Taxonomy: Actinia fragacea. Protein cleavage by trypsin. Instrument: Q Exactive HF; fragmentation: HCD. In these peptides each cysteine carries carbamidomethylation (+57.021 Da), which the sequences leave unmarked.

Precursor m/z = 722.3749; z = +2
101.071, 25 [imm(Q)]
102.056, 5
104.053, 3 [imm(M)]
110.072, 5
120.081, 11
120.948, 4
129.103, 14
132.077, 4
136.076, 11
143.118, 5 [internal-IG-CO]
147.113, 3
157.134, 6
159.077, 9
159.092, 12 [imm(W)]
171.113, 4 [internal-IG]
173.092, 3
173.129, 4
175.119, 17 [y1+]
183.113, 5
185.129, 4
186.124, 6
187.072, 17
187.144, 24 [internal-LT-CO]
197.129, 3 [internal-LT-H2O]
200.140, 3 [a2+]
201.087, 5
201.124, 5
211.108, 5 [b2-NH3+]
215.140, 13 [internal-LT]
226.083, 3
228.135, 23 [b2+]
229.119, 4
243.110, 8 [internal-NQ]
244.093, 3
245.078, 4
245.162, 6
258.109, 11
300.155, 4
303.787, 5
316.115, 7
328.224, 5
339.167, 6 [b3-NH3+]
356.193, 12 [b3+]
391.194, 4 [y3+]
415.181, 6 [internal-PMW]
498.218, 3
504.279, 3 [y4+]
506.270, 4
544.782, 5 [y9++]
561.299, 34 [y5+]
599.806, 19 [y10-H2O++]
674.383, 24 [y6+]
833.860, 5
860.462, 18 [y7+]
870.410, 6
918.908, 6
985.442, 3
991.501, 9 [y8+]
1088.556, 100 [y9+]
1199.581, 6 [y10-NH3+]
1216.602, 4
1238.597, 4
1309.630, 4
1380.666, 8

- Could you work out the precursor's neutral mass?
  The value is 1442.735 Da, the product of (m/z − 1.00728) and 2.

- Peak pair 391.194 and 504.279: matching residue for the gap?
  Difference 113.085, in line with leucine or isoleucine (L/I) (residue mass 113.084).

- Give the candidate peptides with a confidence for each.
  LNQPMWIGLTDR
Reliability: 0.99

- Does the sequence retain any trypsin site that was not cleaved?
  There are none.

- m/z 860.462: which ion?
  Assignment for m/z 860.462: y7+, i.e. the last 7 residues (WIGLTDR), charge 1+.

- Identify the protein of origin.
  Uncharacterized protein LOC116296722 (LOC116296722, A0A6P8HZ03, Actinia tenebrosa), residues 232 to 243.